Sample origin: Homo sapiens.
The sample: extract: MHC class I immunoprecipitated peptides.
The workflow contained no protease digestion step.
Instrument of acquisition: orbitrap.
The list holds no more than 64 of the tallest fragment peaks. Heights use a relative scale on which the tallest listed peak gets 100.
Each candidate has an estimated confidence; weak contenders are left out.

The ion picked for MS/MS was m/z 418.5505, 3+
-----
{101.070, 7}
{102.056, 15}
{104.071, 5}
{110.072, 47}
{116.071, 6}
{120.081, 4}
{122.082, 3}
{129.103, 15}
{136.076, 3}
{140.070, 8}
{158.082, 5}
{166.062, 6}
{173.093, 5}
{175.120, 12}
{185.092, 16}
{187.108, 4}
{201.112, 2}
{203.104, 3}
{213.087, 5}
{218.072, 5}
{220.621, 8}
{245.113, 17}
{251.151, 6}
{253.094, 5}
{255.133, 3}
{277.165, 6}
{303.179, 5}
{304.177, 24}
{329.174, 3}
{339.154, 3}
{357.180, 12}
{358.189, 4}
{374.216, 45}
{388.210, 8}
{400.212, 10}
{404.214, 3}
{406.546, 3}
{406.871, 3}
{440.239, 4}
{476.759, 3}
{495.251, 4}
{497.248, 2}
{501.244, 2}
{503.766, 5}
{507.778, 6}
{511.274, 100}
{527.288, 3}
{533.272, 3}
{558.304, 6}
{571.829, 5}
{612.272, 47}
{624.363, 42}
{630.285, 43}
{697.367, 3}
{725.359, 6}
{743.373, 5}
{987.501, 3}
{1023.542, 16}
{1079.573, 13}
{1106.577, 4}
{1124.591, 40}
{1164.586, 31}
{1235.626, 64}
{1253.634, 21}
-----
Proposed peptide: ETQRDIHQRA, almost certain
Modified residues: none; Chemical formula: C50H84N20O18; Calculated monoisotopic mass: 1252.6272 Da; Mass error: +1.9 ppm; Bonds covered: 6 of 9; Precursor neutral mass: 1252.630 Da
Annotated peaks: 374.22 y3; 511.27 y4; 624.36 y5; 1023.54 y8; 1124.59 y9; 630.29 b5; 743.37 b6; 1164.59 b9; 503.77 y8-NH3^2+; 1106.58 y9-H2O; 213.09 b2-H2O; 497.25 b4-H2O; 612.27 b5-H2O; 725.36 b6-H2O; 102.06 a1; 203.10 a2; 1253.63 precursor; 251.15 internal IH; 501.24 internal TQRD; 101.07 Imm-Q; 110.07 Imm-H